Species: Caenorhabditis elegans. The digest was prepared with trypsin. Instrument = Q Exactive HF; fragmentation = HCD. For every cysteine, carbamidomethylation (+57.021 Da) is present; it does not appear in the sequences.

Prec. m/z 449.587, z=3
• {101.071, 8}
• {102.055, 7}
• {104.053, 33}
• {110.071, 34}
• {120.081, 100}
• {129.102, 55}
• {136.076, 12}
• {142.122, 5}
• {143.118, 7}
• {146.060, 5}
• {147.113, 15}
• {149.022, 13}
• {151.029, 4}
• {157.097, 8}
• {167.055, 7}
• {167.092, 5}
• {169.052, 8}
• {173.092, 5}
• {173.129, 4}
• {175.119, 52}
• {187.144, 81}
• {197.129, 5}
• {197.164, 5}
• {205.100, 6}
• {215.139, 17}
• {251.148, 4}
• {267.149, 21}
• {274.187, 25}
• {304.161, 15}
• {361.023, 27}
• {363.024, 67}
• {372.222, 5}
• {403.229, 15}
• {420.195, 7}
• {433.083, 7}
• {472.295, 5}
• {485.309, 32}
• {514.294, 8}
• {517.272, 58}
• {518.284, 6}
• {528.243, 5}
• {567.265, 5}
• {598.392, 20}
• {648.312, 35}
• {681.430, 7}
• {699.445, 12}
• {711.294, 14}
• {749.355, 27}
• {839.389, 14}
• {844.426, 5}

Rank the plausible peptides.
KATALLTMNEVR, 99%

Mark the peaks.
102.06 = Imm-E | 104.05 = Imm-M | 175.12 = y1 | 274.19 = y2 | 372.22 = b4 | 403.23 = y3 | 485.31 = b5 | 517.27 = y4 | 598.39 = b6 | 648.31 = y5 | 681.43 = b7-H2O | 699.45 = b7 | 749.36 = y6 | 844.43 = y7-H2O

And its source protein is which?
peptidylprolyl isomerase (fkb-6, O45418), residues 343 to 354.